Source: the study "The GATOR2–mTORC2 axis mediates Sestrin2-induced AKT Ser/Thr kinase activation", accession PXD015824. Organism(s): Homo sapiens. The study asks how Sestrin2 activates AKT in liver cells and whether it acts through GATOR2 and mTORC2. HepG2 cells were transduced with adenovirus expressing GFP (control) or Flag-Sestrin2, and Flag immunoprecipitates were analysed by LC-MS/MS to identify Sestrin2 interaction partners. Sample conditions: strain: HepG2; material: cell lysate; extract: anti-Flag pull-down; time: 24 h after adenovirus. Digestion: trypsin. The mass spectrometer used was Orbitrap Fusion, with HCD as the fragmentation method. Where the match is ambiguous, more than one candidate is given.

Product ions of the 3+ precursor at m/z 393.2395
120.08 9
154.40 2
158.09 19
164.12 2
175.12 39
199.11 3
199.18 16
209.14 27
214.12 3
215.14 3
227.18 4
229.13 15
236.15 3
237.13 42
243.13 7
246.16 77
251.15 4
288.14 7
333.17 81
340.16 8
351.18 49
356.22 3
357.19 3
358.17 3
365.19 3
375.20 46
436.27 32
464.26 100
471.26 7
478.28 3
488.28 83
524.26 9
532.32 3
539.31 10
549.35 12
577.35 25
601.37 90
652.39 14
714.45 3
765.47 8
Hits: {"HVNLLLIEAR": "tentative", "HVNLLLLEAR": "tentative"}
The I/L forms fit the peaks equally well.
Neutral mass: 1176.697 Da
Marked peaks, taking the likeliest candidate: 464.26 = b4; 601.37 = y5; 488.28 = y4; 333.17 = b3-H2O; 246.16 = y2; 351.18 = b3; 375.20 = y3; 237.13 = b2; 175.12 = y1; 436.27 = a4; 209.14 = a2; 577.35 = b5; 158.09 = y1-NH3; 199.18 = internal-LL-CO; 229.13 = y2-NH3; 549.35 = a5; 243.13 = internal-IE; 471.26 = y4-NH3; 227.18 = internal-LL; 215.14 = internal-IE-CO; 358.17 = y3-NH3; 214.12 = internal-VN; 357.19 = y3-H2O; 356.22 = internal-LIE; 714.45 = y6